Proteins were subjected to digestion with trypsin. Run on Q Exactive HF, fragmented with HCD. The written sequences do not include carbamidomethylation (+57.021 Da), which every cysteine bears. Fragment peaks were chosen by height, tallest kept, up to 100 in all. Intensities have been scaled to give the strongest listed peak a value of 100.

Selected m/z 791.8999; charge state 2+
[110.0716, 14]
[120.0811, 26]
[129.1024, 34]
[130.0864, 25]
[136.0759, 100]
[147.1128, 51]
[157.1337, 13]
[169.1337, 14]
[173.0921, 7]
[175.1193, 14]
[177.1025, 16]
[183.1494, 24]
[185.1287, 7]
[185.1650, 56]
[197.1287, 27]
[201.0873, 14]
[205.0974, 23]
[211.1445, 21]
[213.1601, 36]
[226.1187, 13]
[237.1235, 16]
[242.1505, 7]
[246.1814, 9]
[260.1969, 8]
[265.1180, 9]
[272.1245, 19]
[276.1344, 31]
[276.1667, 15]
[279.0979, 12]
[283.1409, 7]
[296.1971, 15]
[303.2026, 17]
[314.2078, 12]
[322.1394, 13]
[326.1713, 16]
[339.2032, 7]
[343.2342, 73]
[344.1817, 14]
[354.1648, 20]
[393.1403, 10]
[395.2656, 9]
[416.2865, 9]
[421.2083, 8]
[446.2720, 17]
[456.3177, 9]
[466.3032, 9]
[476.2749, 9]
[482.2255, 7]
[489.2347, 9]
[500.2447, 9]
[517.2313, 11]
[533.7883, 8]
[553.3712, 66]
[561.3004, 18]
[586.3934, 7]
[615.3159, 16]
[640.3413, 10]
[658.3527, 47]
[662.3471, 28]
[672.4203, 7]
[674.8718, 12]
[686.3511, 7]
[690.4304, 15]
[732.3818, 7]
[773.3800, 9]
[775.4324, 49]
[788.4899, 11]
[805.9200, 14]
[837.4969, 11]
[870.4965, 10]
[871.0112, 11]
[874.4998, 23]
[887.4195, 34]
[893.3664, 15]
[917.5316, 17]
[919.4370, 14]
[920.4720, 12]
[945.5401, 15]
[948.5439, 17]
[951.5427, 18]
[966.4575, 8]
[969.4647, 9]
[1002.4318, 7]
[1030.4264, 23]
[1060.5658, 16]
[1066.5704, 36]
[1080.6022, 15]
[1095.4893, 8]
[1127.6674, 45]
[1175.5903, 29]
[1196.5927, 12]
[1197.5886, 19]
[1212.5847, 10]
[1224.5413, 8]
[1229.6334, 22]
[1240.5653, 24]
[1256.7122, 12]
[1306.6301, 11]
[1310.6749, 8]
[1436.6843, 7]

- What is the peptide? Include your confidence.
  [Gln->pyro-Glu]-QEIYDNFHPLPVK 0.99

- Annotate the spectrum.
  110.0716: imm. H, 120.0811: imm. F, 129.1024: y1-H2O, 130.0864: y1-NH3, 136.0759: imm. Y, 147.1128: y1, 246.1814: y2, 326.1713: a3, 343.2342: y3, 354.1648: b3, 393.1403: int(YDN), 456.3177: y4, 476.2749: y8^2+, 489.2347: a4, 517.2313: b4, 533.7883: y9^2+, 553.3712: y5, 615.3159: y10^2+, 690.4304: y6, 837.4969: y7, 893.3664: b7, 951.5427: y8, 1002.4318: a8, 1030.4264: b8, 1066.5704: y9, 1229.6334: y10, 1240.5653: b10, 1436.6843: b12

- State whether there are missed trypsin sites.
  Zero missed sites.

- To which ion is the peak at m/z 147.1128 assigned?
  That peak, m/z 147.1128, is y1: the last residue (K), charge 1+.